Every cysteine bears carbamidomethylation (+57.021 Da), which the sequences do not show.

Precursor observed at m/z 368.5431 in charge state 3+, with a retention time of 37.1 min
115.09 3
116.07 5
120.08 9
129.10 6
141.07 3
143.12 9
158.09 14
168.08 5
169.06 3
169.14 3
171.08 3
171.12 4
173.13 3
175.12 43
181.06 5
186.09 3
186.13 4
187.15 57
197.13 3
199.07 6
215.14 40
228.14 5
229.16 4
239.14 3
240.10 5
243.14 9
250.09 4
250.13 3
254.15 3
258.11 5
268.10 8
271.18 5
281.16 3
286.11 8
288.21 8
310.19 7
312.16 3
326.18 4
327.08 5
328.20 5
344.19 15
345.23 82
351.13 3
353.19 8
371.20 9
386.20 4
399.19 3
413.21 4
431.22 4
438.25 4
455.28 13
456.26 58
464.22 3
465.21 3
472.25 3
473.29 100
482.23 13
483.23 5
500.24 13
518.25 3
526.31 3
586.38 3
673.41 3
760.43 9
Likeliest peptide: TLESSIQGLR (99%)
Modified residues: none | Chemical formula: C46H82N14O17 | Calculated monoisotopic mass: 1102.5982 Da | Error: +8.4 ppm | Matched intensity: 72% | Cleavages seen: 8 of 9
Interpreted peaks:
473.29	y4
345.23	y3
456.26	y4-NH3
187.15	a2
175.12	y1
215.14	b2
344.19	b3
158.09	y1-NH3
500.24	b5-H2O
455.28	y4-H2O
243.14	internal-LE
143.12	internal-GL-CO
288.21	y2
328.20	y3-NH3
271.18	y2-NH3
413.21	b4-H2O
171.12	internal-GL
431.22	b4
326.18	b3-H2O
673.41	y6
586.38	y5
254.15	y7^3
186.09	internal-QG
518.25	b5
197.13	b2-H2O

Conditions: The biological source of the sample is Homo sapiens. Digestion enzyme: trypsin. Fragmentation: HCD.